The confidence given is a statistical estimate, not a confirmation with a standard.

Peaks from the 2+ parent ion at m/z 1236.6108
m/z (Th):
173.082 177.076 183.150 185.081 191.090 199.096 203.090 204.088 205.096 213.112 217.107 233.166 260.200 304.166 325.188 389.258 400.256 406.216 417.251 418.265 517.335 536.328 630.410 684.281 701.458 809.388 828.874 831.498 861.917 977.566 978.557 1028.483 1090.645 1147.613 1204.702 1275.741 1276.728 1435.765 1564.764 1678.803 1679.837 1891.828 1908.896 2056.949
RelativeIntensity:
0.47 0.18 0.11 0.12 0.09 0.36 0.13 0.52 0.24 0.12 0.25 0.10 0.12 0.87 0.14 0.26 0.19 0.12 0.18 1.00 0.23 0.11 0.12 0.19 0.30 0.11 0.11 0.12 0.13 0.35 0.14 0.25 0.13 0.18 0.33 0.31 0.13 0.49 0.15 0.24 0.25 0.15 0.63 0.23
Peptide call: FGVLFNDDQ[+0.9840]C[+57.0215]ANLFEALVGTLK 60%; FGVLFN[+0.9840]DDQC[+57.0215]ANLFEALVGTLK 35%
The site of the modification is ambiguous.
Neutral mass: 2471.207 Da
Labelled peaks for the first candidate:
418.265 → y4
304.166 → b3
1908.896 → y17
1435.765 → y13
977.566 → y9
1204.702 → y11
1275.741 → y12
701.458 → y7
389.258 → a4
1028.483 → y18^2
1679.837 → y15
205.096 → b2
517.335 → y5
400.256 → y4-18
417.251 → b4
1090.645 → y10
260.200 → y2
630.410 → y6

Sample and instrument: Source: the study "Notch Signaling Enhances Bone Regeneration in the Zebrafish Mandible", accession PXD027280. organism=Danio rerio. The sample: material: regenerating mandible tissue. Protein cleavage by trypsin. Note that the instrument was Q Exactive HF. The software merged each recognised isotope cluster into one peak at charge 1.